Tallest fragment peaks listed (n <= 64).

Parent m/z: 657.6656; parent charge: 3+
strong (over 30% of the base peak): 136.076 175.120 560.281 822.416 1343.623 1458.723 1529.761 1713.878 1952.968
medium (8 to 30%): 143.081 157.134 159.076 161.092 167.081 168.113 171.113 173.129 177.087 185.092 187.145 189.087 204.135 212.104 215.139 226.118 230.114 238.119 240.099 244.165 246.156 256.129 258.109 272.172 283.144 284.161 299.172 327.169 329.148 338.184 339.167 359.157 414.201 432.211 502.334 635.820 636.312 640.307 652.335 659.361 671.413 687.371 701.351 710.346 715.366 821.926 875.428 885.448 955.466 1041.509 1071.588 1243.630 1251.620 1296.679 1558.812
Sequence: QEALAGGTPEEN[Deamidated]RDILTR, probability 80%
Measured neutral mass: 1969.975 Da
Peaks accounted for: 175.120 y1; 230.114 a2; 238.119 GTP-H2O internal; 240.099 b2-H2O; 256.129 GTP internal; 258.109 b2; 299.172 LAGG internal; 329.148 b3; 502.334 y4; 701.351 y12^2; 710.346 b8-H2O; 821.926 y15^2; 1243.630 y10; 1458.723 y13; 1529.761 y14; 1713.878 y16

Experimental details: Derived from Enterobacter cloacae. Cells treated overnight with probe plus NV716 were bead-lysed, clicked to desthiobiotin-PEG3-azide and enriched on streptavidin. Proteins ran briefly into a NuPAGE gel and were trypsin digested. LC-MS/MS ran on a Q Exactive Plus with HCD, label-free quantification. Recorded for this sample: strain: ATCC 23355; material: cell lysate; extract: streptavidin enrichment of click-labelled proteins. Proteins were proteolysed with trypsin. What were the spectra measured on? Q Exactive Plus. Fragment peaks have been charge-reduced to 1+ wherever their charge could be determined.